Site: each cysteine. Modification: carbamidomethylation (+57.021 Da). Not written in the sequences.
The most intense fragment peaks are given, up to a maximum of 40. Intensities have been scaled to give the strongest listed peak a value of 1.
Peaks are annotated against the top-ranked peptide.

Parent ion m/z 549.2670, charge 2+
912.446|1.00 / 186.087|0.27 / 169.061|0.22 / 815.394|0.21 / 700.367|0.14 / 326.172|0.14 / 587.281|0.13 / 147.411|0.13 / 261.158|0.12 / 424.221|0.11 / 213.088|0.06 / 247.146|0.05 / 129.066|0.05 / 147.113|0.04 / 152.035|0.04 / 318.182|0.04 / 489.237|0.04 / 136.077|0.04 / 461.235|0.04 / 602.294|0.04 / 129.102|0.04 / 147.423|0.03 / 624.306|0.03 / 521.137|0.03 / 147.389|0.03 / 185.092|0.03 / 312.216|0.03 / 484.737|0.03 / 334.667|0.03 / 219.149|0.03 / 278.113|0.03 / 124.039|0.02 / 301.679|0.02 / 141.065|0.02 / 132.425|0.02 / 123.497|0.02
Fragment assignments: 147.11 y(1) +K | 261.16 y(2) +N | 424.22 y(3) +Y | 587.28 y(4) +Y | 700.37 y(5) +L | 815.39 y(6) +D | 912.45 y(7) +P | 186.09 b(2) +GQ | 129.10 y(1)-H2O | 169.06 b(2)-NH3 | 185.09 internal-PD-CO | 213.09 internal-PD | 278.11 internal-YN | 326.17 internal-PDL | 489.24 internal-PDLY | 136.08 immonium Y
Best candidate: GQPDLYYNK (0.99)
Calculated mass: 1096.5189 Da; Error: +0.5 ppm; Intensity explained: 78%; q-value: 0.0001; Observed mass: 1096.519 Da; Order not shown by the fragments: G1-Q2

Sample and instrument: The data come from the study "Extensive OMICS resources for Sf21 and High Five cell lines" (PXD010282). The study covers Spodoptera frugiperda and Trichoplusia ni. Recorded for this sample: strain: High Five; material: cells; extract: tryptic peptides, high pH reversed-phase prefractionated; method: MaxQuant Andromeda peak list, HCD FTMS. Digestion was done with trypsin. Multiply charged fragments may be listed at their singly charged m/z, since the data were charge-deconvoluted.